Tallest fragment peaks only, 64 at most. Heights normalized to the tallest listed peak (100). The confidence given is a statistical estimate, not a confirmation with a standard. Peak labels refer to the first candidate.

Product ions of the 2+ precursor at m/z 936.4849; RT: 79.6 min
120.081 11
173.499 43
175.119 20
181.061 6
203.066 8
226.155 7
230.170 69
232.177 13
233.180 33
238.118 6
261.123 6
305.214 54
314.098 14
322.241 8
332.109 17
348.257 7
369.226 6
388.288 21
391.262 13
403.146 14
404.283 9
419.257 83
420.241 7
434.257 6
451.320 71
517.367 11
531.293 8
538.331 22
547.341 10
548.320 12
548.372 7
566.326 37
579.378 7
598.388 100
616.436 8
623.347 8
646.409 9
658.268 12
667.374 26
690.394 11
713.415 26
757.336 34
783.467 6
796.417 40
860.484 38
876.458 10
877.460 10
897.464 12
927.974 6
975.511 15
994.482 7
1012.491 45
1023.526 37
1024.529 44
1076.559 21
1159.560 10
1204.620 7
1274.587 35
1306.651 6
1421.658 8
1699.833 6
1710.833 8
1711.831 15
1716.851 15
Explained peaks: 598.388 is y2, 419.257 is b1, 451.320 is y1, 305.214 is tag ion, 1012.491 is b6, 796.417 is b4, 860.484 is y4, 566.326 is b2, 1274.587 is b8, 667.374 is b3, 713.415 is y3, 538.331 is a2, 1076.559 is y6, 975.511 is y5, 391.262 is a1, 897.464 is b5, 548.320 is b2-H2O, 120.081 is imm F, 1159.560 is b7, 1421.658 is b9, 994.482 is b6-H2O, 927.974 is prec-NH3^2, 1306.651 is y8
Peptide matches: {"[TMTpro]-NFTETDFDFK[TMTpro]": "99%"}
Mods: a TMTpro tag on the N-terminus and a TMTpro tag on K10 | Elemental formula: C74[13C]14H128N14[15N]4O26 | Calculated mass: 1870.9598 Da | Precursor error: -2.4 ppm | Share of listed intensity explained: 54% | Bond coverage: 9 of 9 | Precursor neutral mass: 1870.955 Da

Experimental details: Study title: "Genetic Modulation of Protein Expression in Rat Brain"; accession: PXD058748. Sampled organism(s): Rattus norvegicus. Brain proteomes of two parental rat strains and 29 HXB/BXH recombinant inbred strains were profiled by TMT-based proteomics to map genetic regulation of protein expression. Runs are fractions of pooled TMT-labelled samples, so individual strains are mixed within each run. Experimental condition: material: whole brain. Digested with trypsin. Fragmentation was carried out by HCD, with Orbitrap Fusion as the instrument.